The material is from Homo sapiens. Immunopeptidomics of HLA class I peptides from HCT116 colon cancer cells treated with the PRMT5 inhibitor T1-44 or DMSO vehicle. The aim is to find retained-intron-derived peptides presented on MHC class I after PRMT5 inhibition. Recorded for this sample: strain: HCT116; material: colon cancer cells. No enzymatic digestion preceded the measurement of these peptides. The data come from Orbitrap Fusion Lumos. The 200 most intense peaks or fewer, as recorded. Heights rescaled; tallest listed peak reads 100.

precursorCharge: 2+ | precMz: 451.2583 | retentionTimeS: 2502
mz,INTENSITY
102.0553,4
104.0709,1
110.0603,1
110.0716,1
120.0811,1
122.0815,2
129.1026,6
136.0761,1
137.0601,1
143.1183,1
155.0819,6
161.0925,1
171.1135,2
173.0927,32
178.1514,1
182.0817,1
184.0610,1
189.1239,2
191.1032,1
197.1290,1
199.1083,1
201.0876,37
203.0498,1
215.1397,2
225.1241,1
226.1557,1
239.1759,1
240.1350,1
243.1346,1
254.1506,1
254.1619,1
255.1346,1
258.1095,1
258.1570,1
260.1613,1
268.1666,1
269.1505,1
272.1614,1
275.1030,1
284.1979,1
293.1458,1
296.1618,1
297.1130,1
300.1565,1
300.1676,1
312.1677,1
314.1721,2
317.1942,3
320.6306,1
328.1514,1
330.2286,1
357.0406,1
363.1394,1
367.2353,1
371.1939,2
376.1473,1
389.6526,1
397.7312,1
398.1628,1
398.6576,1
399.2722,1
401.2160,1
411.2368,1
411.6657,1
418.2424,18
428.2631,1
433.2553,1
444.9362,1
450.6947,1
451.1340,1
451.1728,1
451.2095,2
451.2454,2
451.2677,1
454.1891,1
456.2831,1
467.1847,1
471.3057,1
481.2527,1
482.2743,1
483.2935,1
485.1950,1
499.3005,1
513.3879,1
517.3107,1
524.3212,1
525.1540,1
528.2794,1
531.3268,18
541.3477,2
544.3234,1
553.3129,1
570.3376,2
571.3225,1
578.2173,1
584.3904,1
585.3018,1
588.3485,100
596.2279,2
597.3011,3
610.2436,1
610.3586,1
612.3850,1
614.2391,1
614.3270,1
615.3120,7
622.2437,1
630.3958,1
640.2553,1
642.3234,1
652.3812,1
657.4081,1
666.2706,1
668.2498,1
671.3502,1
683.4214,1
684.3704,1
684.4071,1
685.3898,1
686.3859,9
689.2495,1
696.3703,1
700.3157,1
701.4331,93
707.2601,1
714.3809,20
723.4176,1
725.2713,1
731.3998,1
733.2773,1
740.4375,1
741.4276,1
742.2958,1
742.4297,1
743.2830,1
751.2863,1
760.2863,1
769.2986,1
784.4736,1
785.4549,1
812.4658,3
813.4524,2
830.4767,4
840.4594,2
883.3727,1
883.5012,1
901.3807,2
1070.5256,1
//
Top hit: AELGLTRAA
ID confidence: near certain
Modifications: none
Theoretical neutral mass: 900.5029 Da
Precursor mass error: -0.9 ppm
Matched intensity: 73%
Bonds covered: 8 of 8
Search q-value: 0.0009
Order not shown by the fragments: none
Explained peaks: 588.3485 y6+, 701.4331 y7+, 201.0876 b2+, 173.0927 a2+, 531.3268 y5+, 418.2424 y4+, 830.4767 y8+, 102.0553 imm. E, 812.4658 b8+, 317.1942 y3+, 171.1135 int. LG, 813.4524 y8-NH3+, 371.1939 b4+, 215.1397 int. LT, 314.1721 b3+, 570.3376 y6-H2O+, 143.1183 int. LG-CO, 683.4214 y7-H2O+, 197.1290 int. LT-H2O, 428.2631 int. GLTR, 684.4071 y7-NH3+, 225.1241 int. EL-H2O, 401.2160 y4-NH3+, 741.4276 b7+, 300.1676 y3-NH3+, 284.1979 int. LGL, 161.0925 y2+, 243.1346 int. EL, 571.3225 y6-NH3+, 272.1614 int. GLT, 254.1506 int. GLT-H2O, 397.7312 b8-H2O++, 300.1565 int. ELG, 296.1618 b3-H2O+, 258.1570 int. TR, 723.4176 b7-H2O+, 784.4736 a8+, 742.4297 b7+ isotope